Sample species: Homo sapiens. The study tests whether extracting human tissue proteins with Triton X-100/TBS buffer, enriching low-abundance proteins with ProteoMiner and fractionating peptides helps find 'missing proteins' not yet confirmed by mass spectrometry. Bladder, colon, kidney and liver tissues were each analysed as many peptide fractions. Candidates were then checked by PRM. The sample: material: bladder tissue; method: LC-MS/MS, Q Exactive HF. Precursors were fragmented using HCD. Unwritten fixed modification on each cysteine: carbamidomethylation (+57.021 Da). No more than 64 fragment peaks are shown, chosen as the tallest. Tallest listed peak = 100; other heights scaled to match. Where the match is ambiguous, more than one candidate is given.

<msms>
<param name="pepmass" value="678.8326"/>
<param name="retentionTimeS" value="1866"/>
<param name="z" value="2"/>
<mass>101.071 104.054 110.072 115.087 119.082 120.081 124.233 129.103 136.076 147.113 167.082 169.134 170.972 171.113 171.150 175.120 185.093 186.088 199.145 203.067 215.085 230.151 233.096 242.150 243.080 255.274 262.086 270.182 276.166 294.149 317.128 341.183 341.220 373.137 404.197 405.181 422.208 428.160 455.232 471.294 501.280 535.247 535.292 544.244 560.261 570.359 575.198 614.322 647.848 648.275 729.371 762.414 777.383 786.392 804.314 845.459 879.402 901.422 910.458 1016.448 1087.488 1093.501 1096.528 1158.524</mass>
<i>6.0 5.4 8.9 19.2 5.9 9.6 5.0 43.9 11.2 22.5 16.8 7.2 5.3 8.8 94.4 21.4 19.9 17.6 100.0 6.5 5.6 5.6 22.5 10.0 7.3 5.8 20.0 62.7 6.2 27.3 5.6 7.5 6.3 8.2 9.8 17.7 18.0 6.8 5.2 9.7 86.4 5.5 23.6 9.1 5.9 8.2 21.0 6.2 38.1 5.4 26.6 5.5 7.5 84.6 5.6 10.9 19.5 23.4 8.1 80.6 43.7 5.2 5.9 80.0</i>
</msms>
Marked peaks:
175.12,y(1) +R
276.17,y(2) +T
501.28,y(4) +PQ
729.37,y(6) +PM
786.39,y(7) +G
901.42,y(8) +D
1016.45,y(9) +N(+0.98)
1087.49,y(10) +A
544.24,y(10) 2+
1158.52,y(11) +A
199.15,b(2) +VV
270.18,b(3) +A
341.22,b(4) +A
535.25,y(10)-H2O 2+
171.15,a(2)
171.11,internal VA
242.15,internal VAA
373.14,internal AAN(+0.98)D
101.07,imm. Q
104.05,imm. M
Interpretation: VVAAN(+0.98)DGPMPQTR
Probability correct: 99%
Monoisotopic mass: 1355.6503 Da
Precursor error: +0.2 ppm
Intensity explained: 58%
Backbone bonds with an ion: 9 of 12
Taxon: Homo sapiens